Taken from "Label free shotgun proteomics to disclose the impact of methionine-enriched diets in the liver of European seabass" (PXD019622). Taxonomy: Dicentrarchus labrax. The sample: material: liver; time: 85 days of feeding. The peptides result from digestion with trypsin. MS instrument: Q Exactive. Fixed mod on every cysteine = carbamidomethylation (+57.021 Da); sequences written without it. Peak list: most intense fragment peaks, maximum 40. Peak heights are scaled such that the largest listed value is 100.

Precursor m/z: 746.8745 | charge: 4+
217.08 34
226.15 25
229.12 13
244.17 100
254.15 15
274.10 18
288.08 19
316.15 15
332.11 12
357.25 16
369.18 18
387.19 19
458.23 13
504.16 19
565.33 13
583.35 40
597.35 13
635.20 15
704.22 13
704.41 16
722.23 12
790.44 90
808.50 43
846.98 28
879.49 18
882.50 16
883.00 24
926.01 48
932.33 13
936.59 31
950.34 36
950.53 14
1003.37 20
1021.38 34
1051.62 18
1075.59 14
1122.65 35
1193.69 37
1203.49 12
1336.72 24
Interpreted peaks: 244.17: y2 +PK; 357.25: y3 +L; 583.35: y5 +PE; 808.50: y7 +PK; 936.59: y8 +K; 1051.62: y9 +D; 1122.65: y10 +A; 1193.69: y11 +A; 597.35: y11++; 704.41: y13++ +TL; 790.44: y15++ +GD; 846.98: y16++ +L; 882.50: y17++ +A; 926.01: y18++ +S; 1075.59: y21++ +DAL; 217.08: b2 +TD; 332.11: b3 +D; 504.16: b5 +GD; 635.20: b6 +M; 722.23: b7 +S; 950.34: b9 +LD; 1021.38: b10 +A; 226.15: y2-H2O; 565.33: y5-H2O; 704.22: b7-H2O; 932.33: b9-H2O; 1003.37: b10-H2O; 1203.49: b12-H2O; 229.12: LD internal; 274.10: GDT internal; 288.08: DDG internal; 316.15: SLD internal; 387.19: SLDA internal; 883.00: y17++ iso1
Proposed sequence: TDDGDMSLDALSALGDTLAADKPKPELPK
ID confidence: secure
Mods: none
Matched intensity: 90%
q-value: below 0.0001
Order not fixed by the main ion series: T1-D2, G4-D5, G15-D16, T17-L18, P23-K24, P25-E26, P28-K29